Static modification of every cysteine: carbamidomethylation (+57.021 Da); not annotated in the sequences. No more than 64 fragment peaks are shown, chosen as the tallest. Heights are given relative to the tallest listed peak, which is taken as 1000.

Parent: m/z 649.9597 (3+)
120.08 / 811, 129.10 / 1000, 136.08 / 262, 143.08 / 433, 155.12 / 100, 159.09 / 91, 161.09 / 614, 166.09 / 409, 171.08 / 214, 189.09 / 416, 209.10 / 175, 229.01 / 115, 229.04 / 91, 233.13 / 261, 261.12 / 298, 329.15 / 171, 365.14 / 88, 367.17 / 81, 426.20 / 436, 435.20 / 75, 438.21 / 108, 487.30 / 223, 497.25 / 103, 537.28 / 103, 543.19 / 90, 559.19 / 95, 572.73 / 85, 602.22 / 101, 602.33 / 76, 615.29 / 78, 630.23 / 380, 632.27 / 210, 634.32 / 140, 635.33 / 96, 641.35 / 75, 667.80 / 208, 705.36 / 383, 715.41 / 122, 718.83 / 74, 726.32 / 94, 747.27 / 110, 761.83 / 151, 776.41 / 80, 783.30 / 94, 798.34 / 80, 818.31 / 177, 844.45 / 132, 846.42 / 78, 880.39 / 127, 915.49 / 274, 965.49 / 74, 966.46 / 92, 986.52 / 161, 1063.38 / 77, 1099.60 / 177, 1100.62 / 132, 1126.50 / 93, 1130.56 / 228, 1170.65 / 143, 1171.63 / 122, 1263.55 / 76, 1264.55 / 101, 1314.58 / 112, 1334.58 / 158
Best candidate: STSSSCHAPAVTQHAPYF
Match confidence: 90%
Modified residues: only the fixed ones
Chemical formula: C84H122N24O28S
Precursor error: -0.4 ppm
Backbone bonds with an ion: 8 of 17
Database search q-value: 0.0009
Specificity: one end was not made by the enzyme
Residues the ladder does not order: S1-T2, S3-H7, P9-Q13
Ions assigned: 120.08: immonium F; 136.08: immonium Y; 161.09: a2; 166.09: y1; 171.08: b2-H2O; 189.09: b2; 329.15: y2; 365.14: b7-H2O(2+); 367.17: TQH internal; 426.20: y3; 438.21: TQHA internal; 497.25: y4; 726.32: b14(2+); 747.27: b7; 761.83: b15(2+); 818.31: b8; 880.39: y16(2+); 1130.56: y10; 1314.58: b13

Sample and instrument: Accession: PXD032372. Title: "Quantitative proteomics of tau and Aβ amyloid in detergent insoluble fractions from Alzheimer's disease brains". The sample originates from Homo sapiens. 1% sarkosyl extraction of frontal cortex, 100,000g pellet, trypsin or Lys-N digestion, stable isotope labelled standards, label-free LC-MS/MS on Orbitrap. Proteins were subjected to digestion with Lys-N. Instrument used: Orbitrap Eclipse. Fragmentation used: HCD.